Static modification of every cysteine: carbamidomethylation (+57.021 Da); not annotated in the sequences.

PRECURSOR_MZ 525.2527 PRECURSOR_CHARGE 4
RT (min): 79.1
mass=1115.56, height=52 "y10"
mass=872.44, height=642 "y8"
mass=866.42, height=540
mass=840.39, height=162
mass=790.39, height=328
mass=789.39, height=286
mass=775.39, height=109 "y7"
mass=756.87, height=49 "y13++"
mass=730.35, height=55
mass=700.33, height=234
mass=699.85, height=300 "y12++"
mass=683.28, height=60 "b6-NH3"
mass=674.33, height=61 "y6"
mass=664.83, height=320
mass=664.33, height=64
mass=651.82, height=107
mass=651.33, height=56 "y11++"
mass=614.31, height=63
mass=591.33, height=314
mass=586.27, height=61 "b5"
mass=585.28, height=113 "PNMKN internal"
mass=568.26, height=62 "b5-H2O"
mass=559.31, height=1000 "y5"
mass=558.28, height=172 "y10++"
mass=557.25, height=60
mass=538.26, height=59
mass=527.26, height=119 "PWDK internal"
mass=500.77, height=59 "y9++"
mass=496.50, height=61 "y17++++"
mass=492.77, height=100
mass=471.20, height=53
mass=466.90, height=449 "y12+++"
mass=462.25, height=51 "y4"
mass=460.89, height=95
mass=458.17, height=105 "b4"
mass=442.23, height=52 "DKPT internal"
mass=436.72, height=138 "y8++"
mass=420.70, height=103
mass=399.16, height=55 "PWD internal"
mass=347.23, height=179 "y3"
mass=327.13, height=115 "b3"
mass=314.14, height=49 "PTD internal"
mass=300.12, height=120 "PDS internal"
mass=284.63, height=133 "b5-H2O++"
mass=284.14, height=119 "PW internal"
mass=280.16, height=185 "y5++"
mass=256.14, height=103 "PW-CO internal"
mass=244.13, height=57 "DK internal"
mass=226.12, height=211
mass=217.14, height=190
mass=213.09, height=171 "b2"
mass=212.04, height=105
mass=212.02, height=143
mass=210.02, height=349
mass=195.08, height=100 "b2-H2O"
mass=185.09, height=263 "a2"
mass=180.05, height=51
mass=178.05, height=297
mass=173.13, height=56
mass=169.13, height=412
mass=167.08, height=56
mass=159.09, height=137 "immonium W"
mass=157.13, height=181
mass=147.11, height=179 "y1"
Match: DPNMKNPWDKPTDPDSIK, firm
Molecular formula: C91H140N24O31S; Protein match: NAD(P)H-quinone oxidoreductase subunit L, chloroplastic (ndhL, Q9CAC5)

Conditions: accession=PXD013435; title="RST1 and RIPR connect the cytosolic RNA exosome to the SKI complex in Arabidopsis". The biological source of the sample is Arabidopsis thaliana. The sample: strain: Col-0; material: flower buds. Enzyme used for proteolysis: trypsin. Instrument for these spectra: Q Exactive.